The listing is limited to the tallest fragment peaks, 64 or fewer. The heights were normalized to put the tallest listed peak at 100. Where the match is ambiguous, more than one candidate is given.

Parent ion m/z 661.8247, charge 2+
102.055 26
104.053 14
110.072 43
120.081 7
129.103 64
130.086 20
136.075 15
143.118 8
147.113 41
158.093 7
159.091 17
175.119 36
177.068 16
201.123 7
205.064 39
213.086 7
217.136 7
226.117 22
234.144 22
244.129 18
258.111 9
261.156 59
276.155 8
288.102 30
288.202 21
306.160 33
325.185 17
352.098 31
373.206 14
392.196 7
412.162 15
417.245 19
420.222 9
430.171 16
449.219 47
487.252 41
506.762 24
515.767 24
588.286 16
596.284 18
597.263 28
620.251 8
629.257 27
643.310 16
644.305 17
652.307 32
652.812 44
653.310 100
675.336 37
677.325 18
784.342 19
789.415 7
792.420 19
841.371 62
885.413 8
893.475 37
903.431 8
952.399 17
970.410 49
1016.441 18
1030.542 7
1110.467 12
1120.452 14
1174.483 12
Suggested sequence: EYHTTGLTWSK 99%
Theoretical neutral mass: 1321.6303 Da
Precursor error: +3.5 ppm
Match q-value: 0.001
Protein: Adenylyl cyclase-associated protein (CAP1, A0A1D5Q032)
Organism: Gallus gallus
Neutral mass: 1321.635 Da
Residues the ladder does not order: E1-Y2, T5-T8
What each peak is: 102.055 = a1 | 110.072 = H immonium | 129.103 = y1-H2O | 130.086 = y1-NH3 | 136.075 = Y immonium | 147.113 = y1 | 159.091 = W immonium | 234.144 = y2 | 373.206 = internal TTGL | 412.162 = b3-H2O | 420.222 = y3 | 430.171 = b3 | 506.762 = y9-H2O^2 | 515.767 = y9^2 | 588.286 = y10-H2O^2 | 652.812 = p-H2O^2 | 653.310 = p-NH3^2 | 792.420 = y7 | 885.413 = b8-H2O | 893.475 = y8 | 903.431 = b8 | 1030.542 = y9
Probably co-isolated: M(ox)GM(ox)EGMGFGMNK (2+), giving 205.064 = b2 | 261.156 = y2 | 352.098 = b3 | 392.196 = y3 | 449.219 = y4 | 596.284 = y5 | 784.342 = y7 | 841.371 = y8 | 970.410 = y9

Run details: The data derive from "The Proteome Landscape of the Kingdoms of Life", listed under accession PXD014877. Conditions of this sample: organism: Gallus gallus; fraction: high-pH fraction 7. Enzymatic digestion was performed using trypsin. How were the spectra acquired? On Q Exactive, using HCD.